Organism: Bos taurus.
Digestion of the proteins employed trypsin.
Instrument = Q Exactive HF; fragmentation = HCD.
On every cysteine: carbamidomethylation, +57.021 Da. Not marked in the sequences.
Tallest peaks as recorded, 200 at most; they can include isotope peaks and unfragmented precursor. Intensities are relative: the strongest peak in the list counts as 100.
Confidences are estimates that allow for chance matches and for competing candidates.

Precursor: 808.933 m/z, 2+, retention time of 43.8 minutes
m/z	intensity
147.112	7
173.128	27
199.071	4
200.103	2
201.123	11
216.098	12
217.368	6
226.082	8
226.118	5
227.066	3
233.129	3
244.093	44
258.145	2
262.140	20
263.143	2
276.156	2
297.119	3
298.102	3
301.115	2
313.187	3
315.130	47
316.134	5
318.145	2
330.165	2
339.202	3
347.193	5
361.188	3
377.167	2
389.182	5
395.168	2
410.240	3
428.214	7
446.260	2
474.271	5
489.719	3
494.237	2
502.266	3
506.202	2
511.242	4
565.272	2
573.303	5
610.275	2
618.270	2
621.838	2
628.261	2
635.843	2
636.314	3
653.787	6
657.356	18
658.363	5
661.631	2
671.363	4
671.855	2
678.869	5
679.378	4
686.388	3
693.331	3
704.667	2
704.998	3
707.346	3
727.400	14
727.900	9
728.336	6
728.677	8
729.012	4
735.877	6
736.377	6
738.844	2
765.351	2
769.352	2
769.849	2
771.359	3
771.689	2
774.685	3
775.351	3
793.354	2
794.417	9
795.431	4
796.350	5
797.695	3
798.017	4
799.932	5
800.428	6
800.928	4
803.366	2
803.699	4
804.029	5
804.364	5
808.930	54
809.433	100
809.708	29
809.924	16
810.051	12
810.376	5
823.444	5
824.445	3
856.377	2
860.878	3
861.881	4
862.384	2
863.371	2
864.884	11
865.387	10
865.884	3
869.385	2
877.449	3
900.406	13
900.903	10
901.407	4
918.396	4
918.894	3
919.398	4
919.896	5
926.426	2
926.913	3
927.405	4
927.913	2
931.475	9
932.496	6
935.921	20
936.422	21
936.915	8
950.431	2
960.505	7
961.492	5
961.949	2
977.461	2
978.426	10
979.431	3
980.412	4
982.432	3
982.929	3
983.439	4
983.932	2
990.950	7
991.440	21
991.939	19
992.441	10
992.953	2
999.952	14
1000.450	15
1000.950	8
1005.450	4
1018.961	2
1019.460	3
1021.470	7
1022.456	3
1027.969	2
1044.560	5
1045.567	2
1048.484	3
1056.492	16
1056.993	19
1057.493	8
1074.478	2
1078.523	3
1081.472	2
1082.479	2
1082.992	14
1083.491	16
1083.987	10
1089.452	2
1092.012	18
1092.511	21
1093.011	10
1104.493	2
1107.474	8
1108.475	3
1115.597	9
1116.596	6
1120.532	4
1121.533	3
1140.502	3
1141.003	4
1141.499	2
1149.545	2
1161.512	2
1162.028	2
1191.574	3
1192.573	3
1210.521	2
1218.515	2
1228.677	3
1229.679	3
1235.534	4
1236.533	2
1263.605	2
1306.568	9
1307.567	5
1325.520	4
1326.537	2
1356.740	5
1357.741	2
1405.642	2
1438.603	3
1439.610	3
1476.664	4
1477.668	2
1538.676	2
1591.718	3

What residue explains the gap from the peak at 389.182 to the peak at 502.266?
The distance between the peaks is 113.084, which fits the residue mass of leucine or isoleucine (L/I), 113.084.

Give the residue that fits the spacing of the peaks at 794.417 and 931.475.
It works out to 137.058, which fits histidine (H) (residue mass 137.059).

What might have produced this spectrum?
YPGAIAIHHPNVAEK
Estimated probability: 0.99

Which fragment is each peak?
147.112 y1, 233.129 a2, 258.145 y2-H2O, 276.156 y2, 318.145 b3, 330.165 y3-NH3, 347.193 y3, 361.188 a4, 389.182 b4, 446.260 y4, 474.271 a5, 502.266 b5, 573.303 b6, 635.843 b12++, 657.356 y6, 658.363 y6 M+1, 671.363 b13++, 678.869 y13++, 686.388 b7, 727.400 y14++, 727.900 y14++ M+1, 735.877 b14++, 736.377 b14++ M+1, 794.417 y7, 799.932 p-H2O++, 800.428 p-H2O++ M+1, 800.928 p-H2O++ M+2, 808.930 p++, 809.433 p++ M+1, 823.444 b8, 824.445 b8 M+1, 931.475 y8, 960.505 b9, 1044.560 y9, 1045.567 y9 M+1, 1115.597 y10, 1116.596 y10 M+1, 1228.677 y11, 1229.679 y11 M+1, 1356.740 y13, 1357.741 y13 M+1

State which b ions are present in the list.
b3, b4, b5, b6, b7, b8, b9, b12, b13 and b14.

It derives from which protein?
Protease 1 (P15636, Achromobacter lyticus), residues 346 to 360.

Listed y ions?
y1, y2, y3, y4, y6, y7, y8, y9, y10, y11, y13 and y14.

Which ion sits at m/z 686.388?
The peak at m/z 686.388 comes from b7, that is, the first 7 residues (YPGAIAI), charge 1+.